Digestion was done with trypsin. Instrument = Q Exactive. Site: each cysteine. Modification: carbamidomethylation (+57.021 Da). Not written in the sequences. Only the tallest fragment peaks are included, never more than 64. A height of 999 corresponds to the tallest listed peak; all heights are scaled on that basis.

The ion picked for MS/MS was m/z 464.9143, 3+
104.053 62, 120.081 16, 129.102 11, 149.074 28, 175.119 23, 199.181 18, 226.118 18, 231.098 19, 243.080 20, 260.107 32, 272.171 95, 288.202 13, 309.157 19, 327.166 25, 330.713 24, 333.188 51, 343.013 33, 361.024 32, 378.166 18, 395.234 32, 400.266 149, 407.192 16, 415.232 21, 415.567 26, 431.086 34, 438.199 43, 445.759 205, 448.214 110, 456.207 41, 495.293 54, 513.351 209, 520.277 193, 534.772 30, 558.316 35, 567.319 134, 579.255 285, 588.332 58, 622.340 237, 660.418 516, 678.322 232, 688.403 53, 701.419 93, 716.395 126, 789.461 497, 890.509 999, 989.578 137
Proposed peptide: MQGSVTEFLKPR
Reliability: secure, 99%
Chemical formula: C61H101N17O18S | Monoisotopic mass: 1391.7231 Da | Error: -1.5 ppm | Explained intensity: 69% | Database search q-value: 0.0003 | Observed mass: 1391.721 Da | Stretches of unproven order: M1-Q2, G3-S4
Peaks accounted for: 104.053 is imm(M) | 120.081 is imm(F) | 175.119 is y1 | 231.098 is int(TE) | 243.080 is b2-NH3 | 260.107 is b2 | 272.171 is y2 | 330.713 is y5 2+ | 378.166 is int(TEF) | 395.234 is y6 2+ | 400.266 is y3 | 445.759 is y7 2+ | 495.293 is y8 2+ | 513.351 is y4 | 558.316 is y10-H2O 2+ | 567.319 is y10 2+ | 622.340 is y11-H2O 2+ | 660.418 is y5 | 789.461 is y6 | 890.509 is y7 | 989.578 is y8